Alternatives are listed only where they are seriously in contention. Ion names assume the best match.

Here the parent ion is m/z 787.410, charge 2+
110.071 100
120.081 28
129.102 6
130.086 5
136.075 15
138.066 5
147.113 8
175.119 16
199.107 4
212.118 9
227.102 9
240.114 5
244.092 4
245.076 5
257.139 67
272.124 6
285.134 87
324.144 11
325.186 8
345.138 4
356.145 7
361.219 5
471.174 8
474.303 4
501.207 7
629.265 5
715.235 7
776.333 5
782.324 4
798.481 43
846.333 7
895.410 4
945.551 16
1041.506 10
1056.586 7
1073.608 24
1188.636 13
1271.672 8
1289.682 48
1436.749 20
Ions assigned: imm. H (110.071), b2 (285.134), a2 (257.139), y11 (1289.682), y7 (798.481), imm. F (120.081), y9 (1073.608), y12 (1436.749), y1 (175.119), y8 (945.551), y10 (1188.636), PVQ internal (325.186), y11-H2O (1271.672), b4 (501.207), y9-NH3 (1056.586), b5 (629.265), y3 (361.219), b6 (776.333), TDQ internal (345.138), DQ internal (244.092), y4 (474.303)
Peptide call: HFTDQFPVQLSVR
Estimated confidence: 0.99
Formula: C72H108N20O20 | Intensity explained: 79% | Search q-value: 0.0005 | Order not shown by the fragments: P7-Q9, S11-V12

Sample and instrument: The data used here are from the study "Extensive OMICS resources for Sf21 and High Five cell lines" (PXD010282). Species listed for the study: Spodoptera frugiperda and Trichoplusia ni. Recorded for this sample: strain: Sf21; material: cells; extract: tryptic peptides, high pH reversed-phase prefractionated; method: MaxQuant Andromeda peak list, HCD FTMS. Digestion was done with trypsin. Multiply charged fragments may be listed at their singly charged m/z, since the data were charge-deconvoluted.